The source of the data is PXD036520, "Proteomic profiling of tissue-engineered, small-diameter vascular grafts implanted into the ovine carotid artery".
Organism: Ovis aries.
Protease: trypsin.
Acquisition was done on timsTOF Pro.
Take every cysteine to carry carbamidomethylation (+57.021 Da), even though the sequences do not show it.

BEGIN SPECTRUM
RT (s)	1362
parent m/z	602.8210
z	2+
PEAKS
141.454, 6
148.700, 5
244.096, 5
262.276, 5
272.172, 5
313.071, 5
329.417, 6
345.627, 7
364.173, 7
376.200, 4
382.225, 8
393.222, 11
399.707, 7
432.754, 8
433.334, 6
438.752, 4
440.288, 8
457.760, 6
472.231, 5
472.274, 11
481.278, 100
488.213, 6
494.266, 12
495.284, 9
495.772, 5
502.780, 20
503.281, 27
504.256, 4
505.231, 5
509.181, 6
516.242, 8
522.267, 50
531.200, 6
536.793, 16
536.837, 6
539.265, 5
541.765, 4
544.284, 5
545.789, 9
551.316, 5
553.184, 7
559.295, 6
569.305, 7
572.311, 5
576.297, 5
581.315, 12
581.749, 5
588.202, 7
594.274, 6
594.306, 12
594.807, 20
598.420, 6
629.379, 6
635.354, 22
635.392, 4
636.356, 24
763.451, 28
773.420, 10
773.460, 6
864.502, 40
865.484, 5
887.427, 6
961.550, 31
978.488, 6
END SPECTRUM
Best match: [Carbamyl]-AEPTKIEAFR
Assignment confidence: 0.90
Calculated monoisotopic mass: 1203.6248 Da | Bond coverage: 7 of 9 | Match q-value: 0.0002 | Protein: Phosphoglycerate kinase (PGK1, B7TJ13) | Protein's organism: Ovis aries | Residues whose order the peaks leave open: A8-R10
Assigned peaks: y3 (393.222), y4 (522.267), y5 (635.354), y6 (763.451), y6++ (382.225), y7 (864.502), y7++ (432.754), y8 (961.550), y8++ (481.278), y9++ (545.789), b2 (244.096), y3-NH3 (376.200), y4-H2O (504.256), y4-NH3 (505.231), y8-H2O++ (472.274), y9-H2O++ (536.793), p-NH3++ (594.306), int(PTKI) (440.288)